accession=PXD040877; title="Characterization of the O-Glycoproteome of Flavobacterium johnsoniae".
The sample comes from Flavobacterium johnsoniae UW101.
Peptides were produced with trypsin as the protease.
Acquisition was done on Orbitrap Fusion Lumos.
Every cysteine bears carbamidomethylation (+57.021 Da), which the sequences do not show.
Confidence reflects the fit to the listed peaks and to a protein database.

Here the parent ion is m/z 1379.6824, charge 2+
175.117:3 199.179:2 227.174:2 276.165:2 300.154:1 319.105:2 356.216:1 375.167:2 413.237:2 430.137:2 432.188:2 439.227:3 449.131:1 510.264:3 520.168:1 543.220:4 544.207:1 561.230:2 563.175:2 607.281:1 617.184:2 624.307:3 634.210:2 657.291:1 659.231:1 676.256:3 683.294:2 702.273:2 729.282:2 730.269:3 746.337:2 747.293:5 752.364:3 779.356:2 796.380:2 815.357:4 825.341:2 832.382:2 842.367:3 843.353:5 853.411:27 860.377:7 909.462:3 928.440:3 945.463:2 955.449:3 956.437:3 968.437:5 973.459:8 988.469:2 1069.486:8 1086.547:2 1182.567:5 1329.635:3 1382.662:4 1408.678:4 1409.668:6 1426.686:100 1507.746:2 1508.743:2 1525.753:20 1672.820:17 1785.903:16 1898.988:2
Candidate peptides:
1. LLADEGM(ox)NILFVPFLTDTQNAYTR (prob. 0.99)
PTMs: oxidation on M7
Formula: C124H192N30O39S
Theoretical neutral mass: 2757.3684 Da
Error: -6.6 ppm
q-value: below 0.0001
Protein match: Nitrilase/cyanide hydratase and apolipoprotein N-acyltransferase (Fjoh_0869, A5FLL0)
Order not fixed by the main ion series: A3-D4, E5-M7
Fragment assignments:
175.117 3 y1
199.179 2 a2
227.174 2 b2
276.165 2 y2
300.154 1 int LAD
319.105 2 int GM(ox)N
356.216 1 ?
375.167 2 int M(ox)NI
413.237 2 b4
430.137 2 ?
432.188 2 int GM(ox)NI
439.227 3 y3
449.131 1 int DEGM(ox)
510.264 3 y4
520.168 1 ?
543.220 4 ?
544.207 1 ?
561.230 2 ?
563.175 2 ?
607.281 1 y5-NH3
617.184 2 ?
624.307 3 y5
634.210 2 ?
657.291 1 ?
659.231 1 ?
676.256 3 ?
683.294 2 ?
702.273 2 ?
729.282 2 ?
730.269 3 ?
746.337 2 b7
747.293 5 ?
752.364 3 y6
779.356 2 ?
796.380 2 b8-CH4SO
815.357 4 ?
825.341 2 ?
832.382 2 a8
842.367 3 b8-H2O
843.353 5 b8-NH3
853.411 27 y7
860.377 7 b8
909.462 3 b9-CH4SO
928.440 3 ?
945.463 2 a9
955.449 3 b9-H2O
956.437 3 b9-NH3
968.437 5 y8
973.459 8 b9
988.469 2 ?
1069.486 8 y9
1086.547 2 b10
1182.567 5 y10
1329.635 3 y11
1382.662 4 ?
1408.678 4 y12-H2O
1409.668 6 y12-NH3
1426.686 100 y12
1507.746 2 y13-H2O
1508.743 2 y13-H2O M+1
1525.753 20 y13
1672.820 17 y14
1785.903 16 y15
1898.988 2 y16